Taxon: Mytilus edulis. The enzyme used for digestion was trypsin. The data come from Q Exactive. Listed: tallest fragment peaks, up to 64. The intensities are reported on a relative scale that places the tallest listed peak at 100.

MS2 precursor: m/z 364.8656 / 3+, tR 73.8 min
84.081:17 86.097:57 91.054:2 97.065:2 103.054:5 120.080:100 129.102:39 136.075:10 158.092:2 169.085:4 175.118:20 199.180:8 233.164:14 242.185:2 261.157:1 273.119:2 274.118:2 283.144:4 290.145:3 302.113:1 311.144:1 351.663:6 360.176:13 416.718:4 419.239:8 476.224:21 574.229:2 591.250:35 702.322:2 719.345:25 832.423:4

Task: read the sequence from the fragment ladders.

The precursor at m/z 364.8656, charge 3+, has a neutral mass of 1091.575 Da.

We read the y series from the C-terminus, starting from water plus a proton (19.018):
y1 175.118: +156.100 = R
y2 290.145: +115.027 = D
y3 476.224: +186.079 = W
y4 591.250: +115.026 = D
y5 719.345: +128.095 = K
y6 832.423: +113.078 = L/I
Remaining mass between the last y ion and MH+: 260.16 = maybe F + L/I; order not shown

Sequence with mass gaps: <gap 260.16>LKDWDR. Mass does not tell L from I, so L stands for either.

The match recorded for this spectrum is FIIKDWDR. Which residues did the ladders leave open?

FI accounts for the 260.16 gap (calc. 260.152).
Total: 1091.576 Da calculated, 1091.575 Da from the precursor.

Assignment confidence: 0.99
Fragment annotation: Imm-K-17 (84.081), Imm-L/I (86.097), Imm-F (120.080), y1-17 (158.092), y1 (175.118), a2 (233.164), internal-IK (242.185), b2 (261.157), y2-17 (273.119), internal-DW-28 (274.118), y2 (290.145), internal-DW (302.113), y5-17^2 (351.663), y5^2 (360.176), y6^2 (416.718), y3 (476.224), y4-17 (574.229), y4 (591.250), y5-17 (702.322), y5 (719.345), y6 (832.423)